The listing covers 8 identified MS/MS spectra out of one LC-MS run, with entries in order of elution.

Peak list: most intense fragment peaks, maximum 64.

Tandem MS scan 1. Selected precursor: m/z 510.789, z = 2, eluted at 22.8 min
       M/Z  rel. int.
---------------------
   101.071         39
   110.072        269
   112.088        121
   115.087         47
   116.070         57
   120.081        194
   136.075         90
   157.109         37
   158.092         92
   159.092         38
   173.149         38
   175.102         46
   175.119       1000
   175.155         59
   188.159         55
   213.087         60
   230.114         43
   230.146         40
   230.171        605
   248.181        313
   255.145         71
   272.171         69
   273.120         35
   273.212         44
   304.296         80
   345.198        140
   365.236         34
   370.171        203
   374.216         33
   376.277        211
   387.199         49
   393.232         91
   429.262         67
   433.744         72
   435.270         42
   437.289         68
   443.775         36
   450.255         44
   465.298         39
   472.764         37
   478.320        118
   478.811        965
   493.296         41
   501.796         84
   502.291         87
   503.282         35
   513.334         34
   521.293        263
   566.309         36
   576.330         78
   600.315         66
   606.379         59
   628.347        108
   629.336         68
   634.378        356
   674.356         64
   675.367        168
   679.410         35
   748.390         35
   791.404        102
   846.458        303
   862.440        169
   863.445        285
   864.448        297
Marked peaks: 175.119 (y1+) | 387.199 (y3+) | 628.347 (y6+) | 393.232 (b1+) | 450.255 (b2+) | 521.293 (b3+) | 634.378 (b4+) | 846.458 (b6+) | 157.109 (y1-H2O+) | 158.092 (y1-NH3+) | 273.120 (y2-NH3+) | 370.171 (y3-NH3+) | 503.282 (b3-H2O+) | 365.236 (a1+) | 493.296 (a3+) | 606.379 (a4+) | 112.088 (imm. R-NH3) | 136.075 (imm. Y) | 230.171 (whole tag)
Ranking:
1) [+229.1629]-YGALPDR (prob. 95%)
Matched intensity: 42%
Backbone bonds with an ion: 5 of 6
Protein match: Immunoglobulin-binding protein 1 (Igbp1, O08836)
Observed mass: 1019.563 Da

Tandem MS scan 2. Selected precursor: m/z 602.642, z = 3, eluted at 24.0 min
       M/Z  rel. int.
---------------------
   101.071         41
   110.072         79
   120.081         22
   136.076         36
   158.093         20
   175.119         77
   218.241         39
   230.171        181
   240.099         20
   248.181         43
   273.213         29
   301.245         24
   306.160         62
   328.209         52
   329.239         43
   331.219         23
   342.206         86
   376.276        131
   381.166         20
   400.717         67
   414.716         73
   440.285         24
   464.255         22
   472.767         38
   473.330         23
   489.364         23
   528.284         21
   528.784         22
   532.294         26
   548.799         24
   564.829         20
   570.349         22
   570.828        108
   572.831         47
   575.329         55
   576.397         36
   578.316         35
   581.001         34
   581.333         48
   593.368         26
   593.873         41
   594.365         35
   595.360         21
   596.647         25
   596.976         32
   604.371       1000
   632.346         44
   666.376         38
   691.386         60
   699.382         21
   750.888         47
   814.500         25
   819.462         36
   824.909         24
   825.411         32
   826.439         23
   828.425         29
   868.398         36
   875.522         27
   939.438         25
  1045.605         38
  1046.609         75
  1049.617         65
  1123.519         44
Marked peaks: 175.119 (y1+) | 306.160 (y2+) | 868.398 (y7+) | 939.438 (y8+) | 1123.519 (y10+) | 342.206 (b4++) | 548.799 (b9++) | 750.888 (b12++) | 158.093 (y1-NH3+) | 440.285 (b2-NH3+) | 666.376 (b4-NH3+) | 596.647 (prec-H2O+++) | 101.071 (imm. Q) | 120.081 (imm. F) | 230.171 (whole tag)
Ranking:
1) [+229.1629]-RAPEPSAGTFQEMR (prob. 90%)
Matched intensity: 21%
Backbone bonds with an ion: 6 of 13
Observed mass: 1804.904 Da

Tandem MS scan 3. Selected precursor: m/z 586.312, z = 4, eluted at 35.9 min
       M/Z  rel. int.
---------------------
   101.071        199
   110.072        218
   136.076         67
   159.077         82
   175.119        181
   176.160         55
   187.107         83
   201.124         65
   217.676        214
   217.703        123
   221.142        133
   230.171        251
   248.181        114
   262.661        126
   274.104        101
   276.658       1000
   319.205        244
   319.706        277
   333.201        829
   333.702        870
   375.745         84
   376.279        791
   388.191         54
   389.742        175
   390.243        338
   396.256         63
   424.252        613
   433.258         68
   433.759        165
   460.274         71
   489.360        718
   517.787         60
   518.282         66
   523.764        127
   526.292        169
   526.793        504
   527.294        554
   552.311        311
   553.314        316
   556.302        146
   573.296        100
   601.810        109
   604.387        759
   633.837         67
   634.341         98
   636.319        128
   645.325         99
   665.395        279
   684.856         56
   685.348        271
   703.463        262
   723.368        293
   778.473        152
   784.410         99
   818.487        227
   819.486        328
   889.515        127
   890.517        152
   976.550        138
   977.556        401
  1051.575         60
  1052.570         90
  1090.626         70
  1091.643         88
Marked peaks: 175.119 (y1+) | 556.302 (y4+) | 685.348 (y5+) | 784.410 (y6+) | 527.294 (y9++) | 424.252 (b2+) | 523.764 (b7++) | 573.296 (b8++) | 601.810 (b9++) | 645.325 (b10++) | 723.368 (b12++) | 636.319 (b10-H2O++) | 396.256 (a2+) | 101.071 (imm. Q) | 110.072 (imm. H) | 230.171 (whole tag)
Ranking:
1) [+229.1629]-GHLDHEQVGSVGLVEMLHR (prob. 99%)
Matched intensity: 23%
Backbone bonds with an ion: 10 of 18
Protein match: WD repeat domain phosphoinositide-interacting protein 4 (Wdr45, Q5U2Y0)
Observed mass: 2341.219 Da
Further peaks fit a co-eluting peptide: [+229.1629]-GHQLLSADVDIK[+229.1629] (3+, m/z 585.35): 489.360 (y2+) | 552.311 (b3+) | 604.387 (y3+) | 665.395 (b4+) | 778.473 (b5+) | 889.515 (y6+) | 976.550 (y7+) | 1051.575 (b8+)

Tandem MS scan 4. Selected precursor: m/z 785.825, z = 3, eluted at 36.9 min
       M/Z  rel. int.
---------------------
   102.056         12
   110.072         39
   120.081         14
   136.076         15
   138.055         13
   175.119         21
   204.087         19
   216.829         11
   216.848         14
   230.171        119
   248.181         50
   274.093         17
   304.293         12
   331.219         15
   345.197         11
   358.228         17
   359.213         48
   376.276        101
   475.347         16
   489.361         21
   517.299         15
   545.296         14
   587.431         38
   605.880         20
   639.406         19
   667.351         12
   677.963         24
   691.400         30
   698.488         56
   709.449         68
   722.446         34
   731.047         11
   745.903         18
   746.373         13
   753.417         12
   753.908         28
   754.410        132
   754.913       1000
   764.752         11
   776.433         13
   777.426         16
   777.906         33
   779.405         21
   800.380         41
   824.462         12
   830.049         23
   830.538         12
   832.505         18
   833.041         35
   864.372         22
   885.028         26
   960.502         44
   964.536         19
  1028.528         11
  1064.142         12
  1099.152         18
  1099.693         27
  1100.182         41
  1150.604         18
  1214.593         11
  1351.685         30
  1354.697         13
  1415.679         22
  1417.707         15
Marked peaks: 376.276 (y1+) | 691.400 (y3+) | 960.502 (y6+) | 885.028 (y12++) | 587.431 (b1+) | 698.488 (b7++) | 833.041 (b10++) | 102.056 (imm. E) | 230.171 (whole tag)
Ranking:
1) [+229.1629]-K[+229.1629]PAAVLK[+229.1629]PGDWEK[+229.1629] (prob. 90%)
Matched intensity: 17%
Backbone bonds with an ion: 4 of 12
Observed mass: 2354.453 Da

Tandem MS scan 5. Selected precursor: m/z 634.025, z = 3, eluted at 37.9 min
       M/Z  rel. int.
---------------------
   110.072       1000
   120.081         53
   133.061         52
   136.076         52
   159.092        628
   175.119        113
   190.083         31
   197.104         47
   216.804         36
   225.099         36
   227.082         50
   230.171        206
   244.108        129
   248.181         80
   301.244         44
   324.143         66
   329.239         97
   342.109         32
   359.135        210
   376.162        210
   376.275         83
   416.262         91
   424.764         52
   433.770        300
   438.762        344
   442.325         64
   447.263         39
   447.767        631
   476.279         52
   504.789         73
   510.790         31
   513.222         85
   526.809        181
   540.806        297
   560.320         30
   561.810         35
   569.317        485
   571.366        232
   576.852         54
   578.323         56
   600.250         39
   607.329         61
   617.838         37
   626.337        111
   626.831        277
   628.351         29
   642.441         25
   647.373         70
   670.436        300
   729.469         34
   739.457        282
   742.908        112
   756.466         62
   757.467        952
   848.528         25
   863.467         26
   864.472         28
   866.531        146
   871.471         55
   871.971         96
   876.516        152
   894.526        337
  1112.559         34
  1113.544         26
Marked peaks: 175.119 (y1+) | 416.262 (y3+) | 647.373 (y8++) | 607.329 (b3+) | 742.908 (b8++) | 628.351 (prec-NH3+++) | 136.076 (imm. Y) | 230.171 (whole tag)
Ranking:
1) [+229.1629]-YVDLYK[+229.1629]EDLQR (prob. 90%)
Matched intensity: 8%
Backbone bonds with an ion: 3 of 10
Protein match: Torsin-3A (Tor3a, Q5M936)
Observed mass: 1899.053 Da

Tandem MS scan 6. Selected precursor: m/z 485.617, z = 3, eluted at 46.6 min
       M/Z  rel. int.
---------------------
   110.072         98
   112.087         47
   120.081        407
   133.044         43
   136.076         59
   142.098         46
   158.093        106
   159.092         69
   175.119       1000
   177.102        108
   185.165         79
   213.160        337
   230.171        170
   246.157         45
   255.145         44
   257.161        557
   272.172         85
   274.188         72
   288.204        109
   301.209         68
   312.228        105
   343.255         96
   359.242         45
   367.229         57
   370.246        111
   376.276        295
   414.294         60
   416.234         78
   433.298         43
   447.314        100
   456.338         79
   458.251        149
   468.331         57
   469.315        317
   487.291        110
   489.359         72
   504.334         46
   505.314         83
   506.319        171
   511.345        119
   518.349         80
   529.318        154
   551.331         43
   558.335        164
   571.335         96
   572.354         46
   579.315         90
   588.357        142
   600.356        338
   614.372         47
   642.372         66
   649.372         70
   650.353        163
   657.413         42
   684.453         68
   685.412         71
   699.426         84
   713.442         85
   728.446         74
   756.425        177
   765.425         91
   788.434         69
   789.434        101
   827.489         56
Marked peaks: 175.119 (y1+) | 272.172 (y2+) | 458.251 (y3+) | 571.335 (y4+) | 642.372 (y5+) | 416.234 (b2+) | 529.318 (b3+) | 600.356 (b4+) | 699.426 (b5+) | 158.093 (y1-NH3+) | 255.145 (y2-NH3+) | 112.087 (imm. R-NH3) | 159.092 (imm. W) | 230.171 (whole tag)
Ranking:
1) [+229.1629]-GEIAVNALWPR (prob. 99%)
Matched intensity: 30%
Backbone bonds with an ion: 9 of 10
Observed mass: 1453.829 Da

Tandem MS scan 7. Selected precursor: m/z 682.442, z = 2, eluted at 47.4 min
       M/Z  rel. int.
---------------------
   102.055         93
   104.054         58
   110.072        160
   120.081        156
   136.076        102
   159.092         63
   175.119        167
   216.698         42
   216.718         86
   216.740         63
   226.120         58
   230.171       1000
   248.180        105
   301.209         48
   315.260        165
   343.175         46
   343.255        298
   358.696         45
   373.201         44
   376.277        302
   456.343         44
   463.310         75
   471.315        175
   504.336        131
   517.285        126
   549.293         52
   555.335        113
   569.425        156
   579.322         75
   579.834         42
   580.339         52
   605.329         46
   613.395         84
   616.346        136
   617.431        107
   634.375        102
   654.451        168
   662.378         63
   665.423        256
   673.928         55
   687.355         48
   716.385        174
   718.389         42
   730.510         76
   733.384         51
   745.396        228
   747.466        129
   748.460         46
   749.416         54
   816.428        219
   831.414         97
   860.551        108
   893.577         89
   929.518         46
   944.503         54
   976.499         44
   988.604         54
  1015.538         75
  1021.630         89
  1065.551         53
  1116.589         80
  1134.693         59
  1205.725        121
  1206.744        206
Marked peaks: 376.277 (y1+) | 504.336 (y2+) | 730.510 (y4+) | 893.577 (y5+) | 1021.630 (y6+) | 343.255 (b1+) | 471.315 (b2+) | 634.375 (b3+) | 747.466 (b4+) | 860.551 (b5+) | 988.604 (b6+) | 315.260 (a1+) | 673.928 (prec-NH3++) | 136.076 (imm. Y) | 230.171 (whole tag)
Ranking:
1) [+229.1629]-LQYLLQK[+229.1629] (prob. 99%)
Matched intensity: 39%
Backbone bonds with an ion: 6 of 6
Observed mass: 1362.869 Da

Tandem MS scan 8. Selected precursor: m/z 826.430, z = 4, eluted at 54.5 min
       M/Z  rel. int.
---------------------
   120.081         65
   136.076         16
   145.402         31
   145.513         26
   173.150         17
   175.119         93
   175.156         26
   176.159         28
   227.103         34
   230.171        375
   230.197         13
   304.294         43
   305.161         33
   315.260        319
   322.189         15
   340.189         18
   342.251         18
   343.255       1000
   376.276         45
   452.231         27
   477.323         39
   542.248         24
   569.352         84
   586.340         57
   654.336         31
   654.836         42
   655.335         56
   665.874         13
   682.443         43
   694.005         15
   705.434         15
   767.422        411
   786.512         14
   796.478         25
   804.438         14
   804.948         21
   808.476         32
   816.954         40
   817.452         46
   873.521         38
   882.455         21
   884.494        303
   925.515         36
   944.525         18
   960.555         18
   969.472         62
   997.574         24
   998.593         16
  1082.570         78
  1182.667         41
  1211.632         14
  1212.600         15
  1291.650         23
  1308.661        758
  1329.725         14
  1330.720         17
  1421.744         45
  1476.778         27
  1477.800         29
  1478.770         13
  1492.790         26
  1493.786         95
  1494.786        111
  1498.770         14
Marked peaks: 376.276 (y1+) | 477.323 (y2+) | 705.434 (y4+) | 873.521 (y6+) | 960.555 (y7+) | 586.340 (b3+) | 796.478 (b5+) | 925.515 (b6+) | 804.948 (y12-H2O++) | 120.081 (imm. F) | 136.076 (imm. Y) | 230.171 (whole tag)
Ranking:
1) [+229.1629]-ENIPLEFSEDC[+57.0215]LYLNIYSPADLTK[+229.1629] (prob. 90%)
Matched intensity: 15%
Backbone bonds with an ion: 8 of 23
Protein match: Carboxylic ester hydrolase (Ces1c, D3ZGK7)
Observed mass: 3301.691 Da

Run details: Taxonomy: Rattus norvegicus. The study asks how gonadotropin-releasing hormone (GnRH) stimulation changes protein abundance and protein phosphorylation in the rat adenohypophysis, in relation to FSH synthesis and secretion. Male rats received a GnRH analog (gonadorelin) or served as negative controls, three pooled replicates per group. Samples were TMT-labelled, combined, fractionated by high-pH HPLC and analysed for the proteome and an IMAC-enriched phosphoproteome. The proteins were cleaved with trypsin. Instrument used: Q Exactive HF. Fragmentation used: HCD.